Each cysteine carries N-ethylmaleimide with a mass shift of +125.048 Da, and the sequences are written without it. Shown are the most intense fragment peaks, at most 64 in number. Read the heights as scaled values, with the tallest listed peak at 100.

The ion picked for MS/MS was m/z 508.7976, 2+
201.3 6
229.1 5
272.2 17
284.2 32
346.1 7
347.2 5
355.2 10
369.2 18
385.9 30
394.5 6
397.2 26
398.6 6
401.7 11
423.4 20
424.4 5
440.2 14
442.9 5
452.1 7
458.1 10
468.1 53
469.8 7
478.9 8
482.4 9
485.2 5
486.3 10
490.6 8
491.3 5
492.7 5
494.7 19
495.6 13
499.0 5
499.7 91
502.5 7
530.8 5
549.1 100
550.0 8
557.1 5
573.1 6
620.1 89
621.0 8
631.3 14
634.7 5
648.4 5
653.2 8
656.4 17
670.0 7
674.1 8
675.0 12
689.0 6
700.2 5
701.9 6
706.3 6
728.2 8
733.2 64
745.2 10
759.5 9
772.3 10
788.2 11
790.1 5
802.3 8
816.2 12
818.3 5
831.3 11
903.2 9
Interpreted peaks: y2 = 272.2, y3 = 385.9, y4 = 549.1, y5 = 620.1, y6 = 733.2, y8 = 903.2, y8++ = 452.1, b3 = 284.2, b4 = 397.2, b5 = 468.1, b6 = 631.3, b7 = 745.2, b7-NH3 = 728.2, a4 or y3-NH3 = 369.2, parent-H2O++ = 499.7, y4 iso1 = 550.0, y5 iso1 = 621.0
Proposed sequence: LGILAYNPR [almost certain, 99%]
PTMs: none
Elemental formula: C47H77N13O12
Calculated mass: 1015.5815 Da
Matched intensity: 60%
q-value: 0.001
Observed mass: 1015.581 Da

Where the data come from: The sample was digested using trypsin. Measured on Orbitrap Fusion Lumos (CID). Fragments were measured at unit resolution, so match them within 0.5 m/z.